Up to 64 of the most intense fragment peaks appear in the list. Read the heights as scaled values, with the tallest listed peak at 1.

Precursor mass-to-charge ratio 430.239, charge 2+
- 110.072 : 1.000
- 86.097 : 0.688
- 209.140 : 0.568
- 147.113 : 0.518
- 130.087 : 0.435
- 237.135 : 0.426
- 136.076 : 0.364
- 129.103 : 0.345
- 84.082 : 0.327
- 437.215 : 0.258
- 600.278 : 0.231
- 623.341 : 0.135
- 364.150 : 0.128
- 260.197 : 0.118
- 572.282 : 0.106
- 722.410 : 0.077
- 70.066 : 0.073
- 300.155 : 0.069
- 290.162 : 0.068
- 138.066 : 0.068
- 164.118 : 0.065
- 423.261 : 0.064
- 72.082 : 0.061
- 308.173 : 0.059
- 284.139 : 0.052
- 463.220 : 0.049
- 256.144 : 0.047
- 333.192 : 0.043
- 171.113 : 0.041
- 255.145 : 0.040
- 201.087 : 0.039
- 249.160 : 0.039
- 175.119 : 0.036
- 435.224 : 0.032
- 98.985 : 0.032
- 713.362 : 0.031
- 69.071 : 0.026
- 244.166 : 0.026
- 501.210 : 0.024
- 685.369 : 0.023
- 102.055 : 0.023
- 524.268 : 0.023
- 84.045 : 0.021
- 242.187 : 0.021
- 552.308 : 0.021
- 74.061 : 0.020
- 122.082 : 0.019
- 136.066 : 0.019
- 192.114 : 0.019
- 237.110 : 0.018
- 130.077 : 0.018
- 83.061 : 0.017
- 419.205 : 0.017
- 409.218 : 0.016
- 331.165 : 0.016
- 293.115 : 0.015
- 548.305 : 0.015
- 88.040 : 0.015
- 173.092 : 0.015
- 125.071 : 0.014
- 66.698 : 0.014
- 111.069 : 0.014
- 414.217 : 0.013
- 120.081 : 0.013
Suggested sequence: HVAEYIK
Estimated probability: 0.99
Mods: none | Formula: C40H62N10O11 | Calculated mass: 858.4600 Da | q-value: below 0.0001 | Precursor neutral mass: 858.463 Da | Order not fixed by the main ion series: none
Assigned peaks:
- 110.072 : 1.000 "H immonium"
- 86.097 : 0.688 "L/I immonium"
- 209.140 : 0.568 "a2+"
- 147.113 : 0.518 "y1+"
- 130.087 : 0.435 "y1-NH3+"
- 237.135 : 0.426 "b2+"
- 136.076 : 0.364 "Y immonium"
- 129.103 : 0.345 "y1-H2O+"
- 84.082 : 0.327 "K-NH3 immonium"
- 437.215 : 0.258 "b4+"
- 600.278 : 0.231 "b5+"
- 623.341 : 0.135 "y5+"
- 364.150 : 0.128 "int(AEY)"
- 260.197 : 0.118 "y2+"
- 572.282 : 0.106 "a5+"
- 722.410 : 0.077 "y6+"
- 70.066 : 0.073 "?"
- 300.155 : 0.069 "int(VAE)"
- 290.162 : 0.068 "b3-H2O+"
- 138.066 : 0.068 "?"
- 164.118 : 0.065 "?"
- 423.261 : 0.064 "y3+"
- 72.082 : 0.061 "V immonium"
- 308.173 : 0.059 "b3+"
- 284.139 : 0.052 "?"
- 463.220 : 0.049 "int(VAEY)"
- 256.144 : 0.047 "?"
- 333.192 : 0.043 "?"
- 171.113 : 0.041 "int(VA)"
- 255.145 : 0.040 "?"
- 201.087 : 0.039 "int(AE)"
- 249.160 : 0.039 "?"
- 175.119 : 0.036 "?"
- 435.224 : 0.032 "?"
- 98.985 : 0.032 "?"
- 713.362 : 0.031 "b6+"
- 69.071 : 0.026 "?"
- 244.166 : 0.026 "?"
- 501.210 : 0.024 "?"
- 685.369 : 0.023 "a6+"
- 102.055 : 0.023 "E immonium"
- 524.268 : 0.023 "?"
- 84.045 : 0.021 "E-H2O immonium"
- 242.187 : 0.021 "y2-H2O+"
- 552.308 : 0.021 "y4+"
- 74.061 : 0.020 "?"
- 122.082 : 0.019 "?"
- 136.066 : 0.019 "?"
- 192.114 : 0.019 "?"
- 237.110 : 0.018 "?"
- 130.077 : 0.018 "?"
- 83.061 : 0.017 "?"
- 419.205 : 0.017 "b4-H2O+"
- 409.218 : 0.016 "a4+"
- 331.165 : 0.016 "?"
- 293.115 : 0.015 "int(EY)"
- 548.305 : 0.015 "?"
- 88.040 : 0.015 "?"
- 173.092 : 0.015 "int(AE-CO)"
- 125.071 : 0.014 "?"
- 66.698 : 0.014 "?"
- 111.069 : 0.014 "?"
- 414.217 : 0.013 "?"
- 120.081 : 0.013 "?"

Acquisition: Proteins were subjected to digestion with trypsin. The spectra were recorded with HCD fragmentation.